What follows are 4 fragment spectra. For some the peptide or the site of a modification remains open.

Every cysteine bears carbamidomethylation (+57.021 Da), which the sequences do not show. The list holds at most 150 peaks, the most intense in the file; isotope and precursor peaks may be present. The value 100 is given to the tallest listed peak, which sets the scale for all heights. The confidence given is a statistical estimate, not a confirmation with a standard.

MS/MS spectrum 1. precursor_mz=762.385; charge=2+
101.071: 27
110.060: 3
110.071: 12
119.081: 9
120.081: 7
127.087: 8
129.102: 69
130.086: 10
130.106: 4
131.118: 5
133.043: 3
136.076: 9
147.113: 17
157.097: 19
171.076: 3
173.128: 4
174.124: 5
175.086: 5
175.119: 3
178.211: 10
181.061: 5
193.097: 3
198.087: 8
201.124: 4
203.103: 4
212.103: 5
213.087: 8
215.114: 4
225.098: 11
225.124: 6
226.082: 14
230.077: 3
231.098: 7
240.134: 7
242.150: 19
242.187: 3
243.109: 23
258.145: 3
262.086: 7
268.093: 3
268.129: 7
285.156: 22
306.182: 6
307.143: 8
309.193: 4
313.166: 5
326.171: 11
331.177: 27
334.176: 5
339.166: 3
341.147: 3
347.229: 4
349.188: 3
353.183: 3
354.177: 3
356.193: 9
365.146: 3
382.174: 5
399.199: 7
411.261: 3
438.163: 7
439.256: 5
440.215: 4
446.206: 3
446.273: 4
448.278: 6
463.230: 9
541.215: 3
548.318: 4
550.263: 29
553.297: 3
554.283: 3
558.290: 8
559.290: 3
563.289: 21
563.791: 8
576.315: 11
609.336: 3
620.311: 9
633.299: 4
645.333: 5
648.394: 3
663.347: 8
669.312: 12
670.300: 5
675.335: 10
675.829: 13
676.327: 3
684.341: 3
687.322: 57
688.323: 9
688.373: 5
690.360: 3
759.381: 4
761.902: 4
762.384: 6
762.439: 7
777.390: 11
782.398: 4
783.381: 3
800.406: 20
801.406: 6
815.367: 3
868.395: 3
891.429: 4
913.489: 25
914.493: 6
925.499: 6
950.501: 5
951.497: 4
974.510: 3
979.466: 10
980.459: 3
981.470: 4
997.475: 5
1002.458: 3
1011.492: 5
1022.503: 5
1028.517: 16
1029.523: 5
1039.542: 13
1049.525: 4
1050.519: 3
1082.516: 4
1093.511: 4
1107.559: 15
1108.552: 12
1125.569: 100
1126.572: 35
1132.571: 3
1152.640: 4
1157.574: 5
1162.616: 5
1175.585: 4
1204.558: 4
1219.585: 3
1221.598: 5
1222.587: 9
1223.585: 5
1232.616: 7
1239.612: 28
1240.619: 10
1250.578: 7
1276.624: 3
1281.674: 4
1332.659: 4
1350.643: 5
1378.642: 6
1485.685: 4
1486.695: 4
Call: (ac)-IQ(deam)NPDLIHSNW(ox)K
Confidence in the match: low, 50%
Could also be: (ac)-IQNPDLIHSNW(ox)K isolated at M+1 (low, 40%)
Fragment ions (best match):
imm H 110.071
y1-H2O 129.102
y1-NH3 130.086
y1-H2O isotope 130.106
y1 147.113
int(NP) 212.103
int(PD) 213.087
int(HS) 225.098
int(PDL) 326.171
y2-H2O 331.177
int(Q(deam)NP) 341.147
y2 349.188
int(PDLI) 439.256
int(NPDL) 440.215
y3-NH3 446.206
y3 463.230
int(HSNW(ox)) 541.215
y4 550.263
y9-H2O²⁺ 554.283
y9²⁺ 563.289
y9²⁺ isotope 563.791
int(PDLIH) 576.315
y10²⁺ 620.311
int(PDLIHS) 663.347
y5-H2O 669.312
y5-NH3 670.300
y11-H2O²⁺ 675.829
y11-H2O²⁺ isotope 676.327
y5 687.322
y5 isotope 688.323
p²⁺ 762.384
y6-H2O 782.398
y6-NH3 783.381
y6 800.406
y6 isotope 801.406
y7 913.489
y7 isotope 914.493
y8-NH3 1011.492
y8 1028.517
y8 isotope 1029.523
y9-H2O 1107.559
y9-H2O isotope 1108.552
y9 1125.569
y9 isotope 1126.572
y10-H2O 1221.598
y10-NH3 1222.587
y10-NH3 isotope 1223.585
y10 1239.612
y10 isotope 1240.619
y11-H2O 1350.643

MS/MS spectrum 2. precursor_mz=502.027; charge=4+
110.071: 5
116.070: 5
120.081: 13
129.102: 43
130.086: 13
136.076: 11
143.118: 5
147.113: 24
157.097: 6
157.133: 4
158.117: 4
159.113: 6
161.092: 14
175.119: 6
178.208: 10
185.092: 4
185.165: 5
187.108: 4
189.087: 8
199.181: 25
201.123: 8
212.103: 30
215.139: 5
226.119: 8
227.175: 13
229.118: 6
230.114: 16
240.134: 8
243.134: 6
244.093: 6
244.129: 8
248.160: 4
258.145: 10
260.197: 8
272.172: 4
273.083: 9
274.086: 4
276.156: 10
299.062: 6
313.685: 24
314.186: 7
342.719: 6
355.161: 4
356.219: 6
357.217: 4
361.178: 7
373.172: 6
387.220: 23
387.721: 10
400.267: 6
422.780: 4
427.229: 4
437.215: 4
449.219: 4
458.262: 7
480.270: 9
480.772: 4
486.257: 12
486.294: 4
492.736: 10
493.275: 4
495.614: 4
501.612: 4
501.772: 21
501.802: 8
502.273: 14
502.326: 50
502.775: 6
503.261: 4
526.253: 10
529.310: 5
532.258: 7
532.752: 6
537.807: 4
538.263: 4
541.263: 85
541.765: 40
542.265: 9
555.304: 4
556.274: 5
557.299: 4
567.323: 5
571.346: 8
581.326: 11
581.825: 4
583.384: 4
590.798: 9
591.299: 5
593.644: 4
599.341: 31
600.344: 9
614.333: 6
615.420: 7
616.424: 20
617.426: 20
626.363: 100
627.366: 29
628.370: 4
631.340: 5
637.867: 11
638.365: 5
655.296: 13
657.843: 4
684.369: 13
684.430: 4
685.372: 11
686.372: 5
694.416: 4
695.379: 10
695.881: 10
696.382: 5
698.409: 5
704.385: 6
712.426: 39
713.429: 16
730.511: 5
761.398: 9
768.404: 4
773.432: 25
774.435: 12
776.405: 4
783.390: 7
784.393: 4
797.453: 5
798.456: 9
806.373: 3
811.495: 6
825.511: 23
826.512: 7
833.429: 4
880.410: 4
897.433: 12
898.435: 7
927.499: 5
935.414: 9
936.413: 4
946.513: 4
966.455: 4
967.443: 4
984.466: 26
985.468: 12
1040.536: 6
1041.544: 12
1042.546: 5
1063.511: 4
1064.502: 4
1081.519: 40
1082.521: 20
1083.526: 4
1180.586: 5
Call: IIN(deam)KEIIVPSNKESYEK
Confidence in the match: very high, 99%
Could also be: none
Mods: deamidation on N3; Chemical formula: C90H149N21O30; Explained intensity: 48%
Fragment ions:
y1-H2O 129.102
y1-NH3 130.086
imm Y 136.076
y1 147.113
int(PS-CO) 157.097
int(PS) 185.092
a2 199.181
int(IN(deam)-CO) 201.123
int(EI-CO) 215.139
b2 227.175
int(IN(deam)) 229.118
int(EI) 243.134
int(N(deam)K) 244.129
y2-H2O 258.145
y2 276.156
int(N(deam)KE-H2O) 355.161
int(EII) 356.219
int(IN(deam)K) 357.217
y9³⁺ 361.178
int(N(deam)KE) 373.172
int(PSNK) 427.229
y7²⁺ 449.219
int(IN(deam)KE) 486.257
y8²⁺ 492.736
y4 526.253
y9-H2O²⁺ 532.258
y9-NH3²⁺ 532.752
y9²⁺ 541.263
y9²⁺ isotope 541.765
y9²⁺ 2nd isotope 542.265
y14³⁺ 555.304
int(PSNKE) 556.274
a5 571.346
b5-H2O 581.326
y10²⁺ 590.798
y10²⁺ isotope 591.299
y15³⁺ 593.644
b5 599.341
b5 isotope 600.344
y16³⁺ 631.340
y5 655.296
a6 684.430
b6-H2O 694.416
b6 712.426
b6 isotope 713.429
y13²⁺ 768.404
y6 783.390
y6 isotope 784.393
b7 825.511
b7 isotope 826.512
y7-NH3 880.410
y7 897.433
y7 isotope 898.435
y16²⁺ 946.513
y8-H2O 966.455
y8-NH3 967.443
y8 984.466
y8 isotope 985.468
y9-H2O 1063.511
y9-NH3 1064.502
y9 1081.519
y9 isotope 1082.521
y9 2nd isotope 1083.526
y10 1180.586

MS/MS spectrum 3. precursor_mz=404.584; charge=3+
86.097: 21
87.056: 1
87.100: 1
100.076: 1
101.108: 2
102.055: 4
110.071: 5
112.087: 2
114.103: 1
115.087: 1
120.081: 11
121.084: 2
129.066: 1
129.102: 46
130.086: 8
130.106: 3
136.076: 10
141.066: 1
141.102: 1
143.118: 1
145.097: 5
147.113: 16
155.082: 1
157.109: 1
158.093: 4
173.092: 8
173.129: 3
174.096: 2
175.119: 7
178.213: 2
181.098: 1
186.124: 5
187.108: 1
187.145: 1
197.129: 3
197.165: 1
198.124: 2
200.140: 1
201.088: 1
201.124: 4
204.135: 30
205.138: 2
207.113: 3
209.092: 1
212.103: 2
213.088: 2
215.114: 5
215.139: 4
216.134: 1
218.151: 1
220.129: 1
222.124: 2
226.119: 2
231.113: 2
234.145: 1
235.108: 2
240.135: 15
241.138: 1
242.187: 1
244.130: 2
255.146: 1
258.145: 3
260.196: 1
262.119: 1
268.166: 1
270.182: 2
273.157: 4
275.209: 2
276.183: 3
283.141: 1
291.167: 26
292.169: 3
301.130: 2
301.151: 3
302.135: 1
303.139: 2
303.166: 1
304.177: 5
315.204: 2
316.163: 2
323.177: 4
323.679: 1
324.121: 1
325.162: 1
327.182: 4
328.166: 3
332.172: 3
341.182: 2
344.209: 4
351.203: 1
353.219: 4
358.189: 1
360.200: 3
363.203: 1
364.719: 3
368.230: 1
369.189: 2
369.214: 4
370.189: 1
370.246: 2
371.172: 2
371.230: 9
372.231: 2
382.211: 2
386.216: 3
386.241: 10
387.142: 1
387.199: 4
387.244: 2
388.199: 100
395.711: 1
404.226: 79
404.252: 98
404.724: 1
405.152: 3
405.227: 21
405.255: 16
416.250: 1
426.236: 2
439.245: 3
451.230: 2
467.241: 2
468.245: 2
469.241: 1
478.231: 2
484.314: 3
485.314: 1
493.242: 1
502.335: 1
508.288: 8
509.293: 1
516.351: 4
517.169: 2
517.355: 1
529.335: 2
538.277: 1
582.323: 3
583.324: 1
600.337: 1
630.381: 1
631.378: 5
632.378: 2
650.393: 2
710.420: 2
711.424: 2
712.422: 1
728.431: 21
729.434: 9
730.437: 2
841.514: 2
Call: IEKIPN(deam)KQIK
Confidence in the match: very high, 99%
Could also be: none
Mods: deamidation on N6; Chemical formula: C55H98N14O16; Explained intensity: 21%
Fragment ions:
imm L/I 86.097
imm L/I isotope 87.100
imm K 101.108
imm E 102.055
y1-H2O 129.102
y1-NH3 130.086
y1-H2O isotope 130.106
y1 147.113
a2 215.139
b4-NH3²⁺ 234.145
y2-H2O 242.187
y2 260.196
b3-H2O 353.219
y6²⁺ 364.719
y3-H2O 370.246
b3 371.230
b3 isotope 372.231
b4 484.314
b4 isotope 485.314
y4 516.351
y4 isotope 517.355
y5 631.378
y5 isotope 632.378
y6 728.431
y6 isotope 729.434
y6 2nd isotope 730.437
y7 841.514

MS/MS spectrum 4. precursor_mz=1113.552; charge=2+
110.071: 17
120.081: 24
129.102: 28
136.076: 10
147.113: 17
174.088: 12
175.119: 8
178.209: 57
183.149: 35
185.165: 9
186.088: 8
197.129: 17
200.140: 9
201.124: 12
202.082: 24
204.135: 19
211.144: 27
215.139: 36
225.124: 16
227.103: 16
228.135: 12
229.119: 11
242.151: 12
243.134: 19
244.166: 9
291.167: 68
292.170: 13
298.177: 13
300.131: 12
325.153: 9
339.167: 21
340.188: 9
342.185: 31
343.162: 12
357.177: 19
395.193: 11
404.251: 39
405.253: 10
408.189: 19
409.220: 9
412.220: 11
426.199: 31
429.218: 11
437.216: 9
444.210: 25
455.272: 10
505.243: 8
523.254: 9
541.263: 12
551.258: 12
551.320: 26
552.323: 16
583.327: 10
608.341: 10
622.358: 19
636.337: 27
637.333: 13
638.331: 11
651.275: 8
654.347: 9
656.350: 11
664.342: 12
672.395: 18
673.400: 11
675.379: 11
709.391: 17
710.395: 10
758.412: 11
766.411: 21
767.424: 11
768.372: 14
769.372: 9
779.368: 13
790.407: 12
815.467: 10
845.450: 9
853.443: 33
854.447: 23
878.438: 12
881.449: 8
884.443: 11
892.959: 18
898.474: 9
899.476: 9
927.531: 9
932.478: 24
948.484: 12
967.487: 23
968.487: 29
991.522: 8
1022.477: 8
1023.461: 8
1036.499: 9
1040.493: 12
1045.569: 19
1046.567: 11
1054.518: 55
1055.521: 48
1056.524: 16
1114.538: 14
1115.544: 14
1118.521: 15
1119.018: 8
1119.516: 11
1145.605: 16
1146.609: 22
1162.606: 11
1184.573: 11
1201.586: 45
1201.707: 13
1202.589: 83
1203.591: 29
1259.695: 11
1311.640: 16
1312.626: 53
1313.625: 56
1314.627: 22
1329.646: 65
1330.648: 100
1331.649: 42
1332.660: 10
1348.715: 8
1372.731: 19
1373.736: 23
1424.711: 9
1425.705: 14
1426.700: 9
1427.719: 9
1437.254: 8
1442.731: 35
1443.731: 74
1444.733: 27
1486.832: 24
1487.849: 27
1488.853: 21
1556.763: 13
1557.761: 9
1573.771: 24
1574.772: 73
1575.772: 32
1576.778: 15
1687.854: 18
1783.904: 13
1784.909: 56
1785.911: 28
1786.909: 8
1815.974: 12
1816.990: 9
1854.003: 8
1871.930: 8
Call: (pyro)-EINSPIM(ox)IQFSNSGSAFISGK isolated at M+1
Confidence in the match: very high, 99%
Could also be: none
Mods: cyclisation to pyroglutamate on the N-terminus and oxidation on M7; Chemical formula: C98H153N25O32S; Explained intensity: 50%
Fragment ions:
imm F 120.081
y1-H2O 129.102
y1 147.113
a2 197.129
y2 204.135
b2 225.124
y3 291.167
y3 isotope 292.170
int(SPI) 298.177
b3 339.167
y4 404.251
y4 isotope 405.253
b4-H2O 408.189
int(INSP) 412.220
b4 426.199
b5-H2O 505.243
b5 523.254
y5 551.320
y5 isotope 552.323
a6 608.341
y6 622.358
b6 636.337
b6 isotope 637.333
b6 2nd isotope 638.331
y7 709.391
y7 isotope 710.395
y8 766.411
y8 isotope 767.424
y9 853.443
y9 isotope 854.447
b8-H2O 878.438
y10 967.487
y10 isotope 968.487
y11-H2O 1036.499
y11 1054.518
y11 isotope 1055.521
y11 2nd isotope 1056.524
y12 1201.586
y12 isotope 1202.589
y12 2nd isotope 1203.591
y13-H2O 1311.640
y13-NH3 1312.626
y13-NH3 isotope 1313.625
y13-NH3 2nd isotope 1314.627
y13 1329.646
y13 isotope 1330.648
y13 2nd isotope 1331.649
y13 3rd isotope 1332.660
y14-H2O 1424.711
y14-NH3 1425.705
y14-NH3 isotope 1426.700
y14-NH3 2nd isotope 1427.719
y14 1442.731
y14 isotope 1443.731
y14 2nd isotope 1444.733

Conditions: This one is from Borreliella burgdorferi.